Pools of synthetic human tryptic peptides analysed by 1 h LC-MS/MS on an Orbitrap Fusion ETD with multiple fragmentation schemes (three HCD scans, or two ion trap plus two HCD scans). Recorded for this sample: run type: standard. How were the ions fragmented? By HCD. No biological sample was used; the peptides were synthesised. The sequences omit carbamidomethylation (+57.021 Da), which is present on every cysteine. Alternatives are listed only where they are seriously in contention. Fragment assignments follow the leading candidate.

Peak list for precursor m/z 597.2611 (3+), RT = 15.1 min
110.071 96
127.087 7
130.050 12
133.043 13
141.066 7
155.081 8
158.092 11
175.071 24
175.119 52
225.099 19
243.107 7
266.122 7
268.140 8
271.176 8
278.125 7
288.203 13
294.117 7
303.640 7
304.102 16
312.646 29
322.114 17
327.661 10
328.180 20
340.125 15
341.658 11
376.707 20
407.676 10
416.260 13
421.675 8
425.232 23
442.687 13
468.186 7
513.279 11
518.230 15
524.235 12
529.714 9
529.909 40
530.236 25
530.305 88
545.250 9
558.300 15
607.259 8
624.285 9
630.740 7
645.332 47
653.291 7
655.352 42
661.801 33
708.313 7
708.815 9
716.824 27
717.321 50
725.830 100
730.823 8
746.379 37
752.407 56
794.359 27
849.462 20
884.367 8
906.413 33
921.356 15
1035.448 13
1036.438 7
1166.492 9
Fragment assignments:
110.071: immonium H
133.043: immonium C(cam)
158.092: y(1)-NH3
175.071: a(2)
175.119: y(1)
225.099: internal-SH
243.107: internal-NQ
271.176: y(2)-NH3
288.203: y(2)
303.640: b(5)-H2O²⁺
312.646: b(5)²⁺
322.114: b(3)-H2O
340.125: b(3)
416.260: y(3)
442.687: b(7)²⁺
468.186: b(4)
513.279: y(4)-NH3
518.230: y(8)²⁺
529.909: y(12)³⁺
530.305: y(4)
545.250: internal-QRME
607.259: b(5)-NH3
624.285: b(5)
630.740: b(10)²⁺
645.332: y(5)
653.291: y(10)-NH3²⁺
661.801: y(10)²⁺
716.824: y(11)-H2O²⁺
717.321: y(11)-NH3²⁺
725.830: y(11)²⁺
746.379: y(6)
794.359: y(12)²⁺
884.367: b(7)
906.413: y(7)
1035.448: y(8)
1166.492: y(9)
Candidate: DSHQRMECTDNQIR
Assignment confidence: secure, 99%
Formula: C68H112N26O27S2
Mass error: -0.9 ppm
Matched intensity: 69%
Precursor neutral mass: 1788.761 Da
Stretches of unproven order: D1-S2